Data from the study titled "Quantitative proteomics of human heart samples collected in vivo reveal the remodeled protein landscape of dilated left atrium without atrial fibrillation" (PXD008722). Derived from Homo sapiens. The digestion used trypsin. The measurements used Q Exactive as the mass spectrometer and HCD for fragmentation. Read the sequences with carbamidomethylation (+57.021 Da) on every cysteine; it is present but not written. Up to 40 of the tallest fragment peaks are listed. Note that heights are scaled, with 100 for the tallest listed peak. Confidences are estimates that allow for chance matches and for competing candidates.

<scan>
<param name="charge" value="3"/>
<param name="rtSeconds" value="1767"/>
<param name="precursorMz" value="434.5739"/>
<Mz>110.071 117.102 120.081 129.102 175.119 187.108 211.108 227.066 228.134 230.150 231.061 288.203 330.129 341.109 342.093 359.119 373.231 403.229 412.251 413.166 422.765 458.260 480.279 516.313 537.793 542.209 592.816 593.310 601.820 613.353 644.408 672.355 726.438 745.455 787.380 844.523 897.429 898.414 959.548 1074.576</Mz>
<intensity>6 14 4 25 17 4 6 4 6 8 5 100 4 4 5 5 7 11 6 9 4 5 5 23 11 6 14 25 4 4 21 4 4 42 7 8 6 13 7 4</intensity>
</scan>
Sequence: VQDDVTKLDLR
Certainty: 0.99
Not ruled out: none close
Chemical formula: C55H96N16O20
Monoisotopic mass: 1300.6987 Da
Precursor error: +0.9 ppm
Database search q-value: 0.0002
Organism: Homo sapiens
Neutral mass: 1300.700 Da
Residues the ladder does not order: none
Fragment ions:
- 288.203: y2
- 745.455: y6
- 593.310: y10-NH3++
- 516.313: y4
- 644.408: y5
- 175.119: y1
- 592.816: y10-H2O++
- 403.229: y3
- 537.793: y9++
- 230.150: int(TK)
- 844.523: y7
- 959.548: y8
- 373.231: y6++
- 228.134: b2
- 211.108: b2-NH3
- 480.279: y8++
- 231.061: int(DD)
- 359.119: int(QDD)
- 458.260: int(TKLD)
- 1074.576: y9
- 422.765: y7++
- 330.129: int(DDV)
- 601.820: y10++